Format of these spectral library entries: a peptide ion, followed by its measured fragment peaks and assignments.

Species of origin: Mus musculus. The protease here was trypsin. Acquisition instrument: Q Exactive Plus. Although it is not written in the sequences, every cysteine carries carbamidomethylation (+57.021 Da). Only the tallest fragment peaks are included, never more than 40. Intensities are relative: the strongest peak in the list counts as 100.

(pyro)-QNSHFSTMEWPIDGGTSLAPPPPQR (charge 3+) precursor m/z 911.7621
(231.0599;4.2)
(297.6697;9.4) (y5²⁺)
(307.1411;3.9)
(324.0830;3.0)
(326.1705;10.3) (int PID)
(346.1978;18.8) (y6²⁺)
(388.0986;15.0)
(450.1742;3.8) (b4)
(455.1726;3.2)
(473.1869;10.4)
(497.2819;10.7) (y4)
(501.1802;32.2)
(572.2175;45.4)
(582.2332;3.4)
(594.3350;15.2) (y5)
(597.2399;4.2) (b5)
(610.2823;3.8)
(639.2561;19.9)
(643.2562;31.1)
(674.3641;3.8) (y6-NH3)
(684.2731;3.0) (b6)
(691.3870;100.0) (y6)
(754.2861;14.8)
(762.4194;24.5) (y7)
(767.3102;3.6) (b7-H2O)
(869.3079;11.1)
(875.5043;4.0) (y8)
(916.3680;8.5) (b8)
(962.5388;4.0) (y9)
(968.3773;21.9)
(1045.4030;32.6) (b9)
(1067.4454;24.9)
(1180.5317;11.2)
(1203.4844;8.3) (a10)
(1231.4836;33.6) (b10)
(1251.5654;9.2)
(1292.6669;3.0) (y13)
(1322.6089;8.2)
(1441.6152;9.2) (b12)
(1526.8954;3.0)
Confidence: 99%

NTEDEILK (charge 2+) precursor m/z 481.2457
(70.0657;42.2)
(72.0813;19.0)
(74.0605;28.8) (imm. T)
(84.0447;30.5) (imm. E-H2O)
(84.0811;42.5) (imm. K-NH3)
(86.0968;100.0) (imm. L/I)
(87.0557;63.4) (a1)
(88.0397;35.2) (imm. D)
(102.0552;18.8) (imm. E)
(110.0714;10.5)
(129.0657;16.1)
(129.1021;56.3) (y1-H2O)
(130.0862;42.2) (y1-NH3)
(136.0753;15.4)
(143.0811;29.8)
(147.1125;96.1) (y1)
(171.0762;30.5)
(175.1190;19.0)
(188.1026;47.5) (a2)
(210.0247;10.9)
(213.0862;13.7)
(216.0973;26.3) (b2)
(242.1854;9.7) (y2-H2O)
(245.0763;14.4) (int ED)
(260.1964;59.3) (y2)
(267.0609;11.9)
(356.1080;15.6) (int EDE-H2O)
(358.1600;17.1) (int DEI)
(373.2806;14.0) (y3)
(374.1190;22.8) (int EDE)
(449.7289;25.7)
(458.2722;12.8)
(472.7296;11.3) (prec-NH3²⁺)
(485.1489;11.0)
(502.3231;17.4) (y4)
(617.3488;51.4) (y5)
(728.3758;9.9) (y6-H2O)
(746.3913;45.0) (y6)
(847.4379;10.7) (y7)
(857.4216;14.1)
Confidence: 99%

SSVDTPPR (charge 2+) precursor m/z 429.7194
(60.0450;4.7) (a1)
(70.0656;21.2) (imm. P)
(72.0813;44.1) (imm. V)
(84.0448;12.1)
(84.0811;14.5)
(86.0967;100.0)
(98.9843;12.7)
(102.0551;6.7)
(104.0164;4.3)
(110.0713;9.3)
(120.0808;5.2)
(129.0654;5.5)
(129.1021;22.7)
(130.0861;5.0)
(136.0754;41.1)
(147.0760;7.6) (a2)
(147.1123;10.8)
(159.1119;4.4)
(175.0711;6.8) (b2)
(175.1186;16.9) (y1)
(197.1279;4.5)
(208.9526;7.7)
(249.1592;20.3)
(256.1282;4.8) (b3-H2O)
(261.1543;4.6)
(313.0804;8.1)
(341.0742;6.3)
(348.1885;4.4)
(359.0269;18.1)
(369.2237;9.7) (y3)
(376.1934;4.7)
(435.2343;11.2)
(470.2712;15.2) (y4)
(518.2916;6.3)
(534.3028;5.7)
(580.2565;8.8)
(581.2537;18.5)
(585.2959;11.9) (y5)
(684.3650;5.9) (y6)
(744.3168;10.6)
Confidence: 99%

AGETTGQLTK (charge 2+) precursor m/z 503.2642
(110.0715;27.4)
(129.0658;54.2) (b2)
(129.1023;25.2) (y1-H2O)
(130.0862;14.2) (y1-NH3)
(147.1126;30.0) (y1)
(159.0761;12.6) (int TG)
(175.1190;19.0)
(185.0913;14.6)
(187.0711;30.9) (int GE)
(213.0870;11.6) (int ET-H2O)
(230.1133;8.1) (a3)
(231.0978;10.5) (int ET)
(239.1137;13.2)
(248.1602;35.0) (y2)
(258.1084;24.4) (b3)
(270.1081;9.3) (int GET-H2O)
(287.1342;12.8) (int TGQ)
(288.1180;9.4) (int GET)
(299.0623;9.5)
(361.2440;23.6) (y3)
(365.7083;9.6) (y7-H2O²⁺)
(388.1837;8.1) (int TTGQ)
(412.2186;8.4)
(448.8853;9.2)
(449.7343;13.5)
(458.7397;16.7) (y9-H2O²⁺)
(478.2076;13.5)
(494.2406;9.2)
(546.3239;60.1) (y5)
(591.2839;10.8)
(604.2907;9.3)
(615.2828;13.9)
(647.3711;75.9) (y6)
(678.3223;16.7)
(748.4181;100.0) (y7)
(752.3459;9.8)
(806.3716;12.3)
(859.4506;9.5) (y8-H2O)
(877.4604;20.9) (y8)
(934.4822;27.0) (y9)
Confidence: 99%